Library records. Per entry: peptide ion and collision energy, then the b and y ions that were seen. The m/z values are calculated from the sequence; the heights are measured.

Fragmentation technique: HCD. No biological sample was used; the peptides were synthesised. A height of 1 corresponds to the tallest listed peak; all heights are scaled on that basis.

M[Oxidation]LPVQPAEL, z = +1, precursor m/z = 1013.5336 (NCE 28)
(261.127 0.220)[b2]  (332.182 0.034)[y3]  (358.180 0.085)[b3]  (429.234 0.831)[y4]  (457.248 0.305)[b4]  (557.293 0.458)[y5]  (585.307 0.746)[b5]  (682.359 0.034)[b6]
(753.414 1.000)[y7]  (866.498 0.034)[y8]  (882.439 0.136)[b8]

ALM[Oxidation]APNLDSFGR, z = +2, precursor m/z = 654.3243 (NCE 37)
(175.119 0.090)[y1]  (185.128 0.320)[b2]  (232.140 0.060)[y2]  (332.164 0.380)[b3]  (379.209 0.060)[y3]  (403.201 0.020)[b4]  (453.227 0.120)[y8 2+]  (466.241 0.580)[y4]
(581.268 0.150)[y5]  (694.352 0.110)[y6]  (808.395 0.130)[y7]  (905.448 1.000)[y8]  (976.485 0.390)[y9]  (1123.520 0.030)[y10]

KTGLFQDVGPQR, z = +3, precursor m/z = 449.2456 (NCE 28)
(175.119 0.070)[y1]  (200.619 0.110)[y3 2+]  (229.130 0.100)[y4 2+]  (230.150 0.020)[b2]  (274.166 0.010)[b5 2+]  (278.664 0.040)[y5 2+]  (303.178 0.040)[y2]  (338.195 0.040)[b6 2+]
(395.708 0.070)[b7 2+]  (400.230 0.210)[y3]  (457.252 1.000)[y4]  (547.324 0.190)[b5]  (556.320 0.180)[y5]  (671.347 0.230)[y6]  (675.382 0.050)[b6]  (790.409 0.440)[b7]
(799.406 0.020)[y7]  (889.478 0.010)[b8]

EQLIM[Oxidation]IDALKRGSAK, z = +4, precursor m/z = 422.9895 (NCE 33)
(147.113 0.320)[y1]  (218.150 0.070)[y2]  (258.108 0.190)[b2]  (259.656 0.020)[y5 2+]  (277.512 0.060)[y8 3+]  (305.182 0.020)[y3]  (315.854 0.040)[y9 3+]  (323.703 0.090)[y6 2+]
(353.549 0.020)[y10 3+]  (362.203 0.050)[y4]  (371.193 0.180)[b3]  (380.245 0.190)[y7 2+]  (402.561 0.060)[y11 3+]  (415.764 0.640)[y8 2+]  (440.255 0.170)[y12 3+]  (473.277 1.000)[y9 2+]
(477.950 0.010)[y13 3+]  (484.277 0.120)[b4]  (518.305 0.120)[y5]  (529.819 0.660)[y10 2+]  (603.337 0.660)[y11 2+]  (646.399 0.190)[y6]  (659.879 0.090)[y12 2+]  (759.484 0.080)[y7]
(830.521 0.100)[y8]  (945.548 0.130)[y9]  (1058.632 0.030)[y10]